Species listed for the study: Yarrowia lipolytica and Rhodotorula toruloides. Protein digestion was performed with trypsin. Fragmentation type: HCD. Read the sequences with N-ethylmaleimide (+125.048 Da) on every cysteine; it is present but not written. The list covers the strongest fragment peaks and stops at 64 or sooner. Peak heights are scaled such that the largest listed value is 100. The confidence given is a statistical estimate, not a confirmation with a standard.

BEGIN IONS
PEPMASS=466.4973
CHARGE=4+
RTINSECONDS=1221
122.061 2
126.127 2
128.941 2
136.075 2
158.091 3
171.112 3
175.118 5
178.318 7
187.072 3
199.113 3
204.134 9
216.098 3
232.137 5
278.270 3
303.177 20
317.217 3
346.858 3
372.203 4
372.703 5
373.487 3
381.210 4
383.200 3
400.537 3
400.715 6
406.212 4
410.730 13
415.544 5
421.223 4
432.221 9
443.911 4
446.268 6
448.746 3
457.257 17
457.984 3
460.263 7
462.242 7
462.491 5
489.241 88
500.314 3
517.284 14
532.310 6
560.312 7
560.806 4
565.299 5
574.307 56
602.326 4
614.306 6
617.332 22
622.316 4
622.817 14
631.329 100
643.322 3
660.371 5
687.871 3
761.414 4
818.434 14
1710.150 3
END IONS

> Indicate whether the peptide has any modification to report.
No.

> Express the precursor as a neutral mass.
Evaluating 4 × (m/z − 1.00728) gives 1861.960 Da.

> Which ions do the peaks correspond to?
m/z 631.329: b11++
m/z 489.241: y5
m/z 574.307: b10++
m/z 303.177: y3
m/z 517.284: b9++
m/z 622.817: b11-NH3++
m/z 410.730: b7++
m/z 432.221: y4
m/z 460.263: b8++
m/z 462.242: prec-NH3++++
m/z 462.491: prec-NH3++++ 13C
m/z 565.299: b10-H2O++
m/z 175.118: y1
m/z 232.137: y2
m/z 421.223: b11+++
m/z 602.326: y6
m/z 622.316: b11-H2O++
m/z 687.871: b12++
m/z 187.072: int GE
m/z 158.091: y1-NH3

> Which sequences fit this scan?
QRGPRPQVNNNIGEAGR - 99%
Probably mixed in: LGTQSQIGK (2+), giving b2 171.112, y2 204.134, y3 317.217, y5 532.310, y6 660.371, y7 761.414, y8 818.434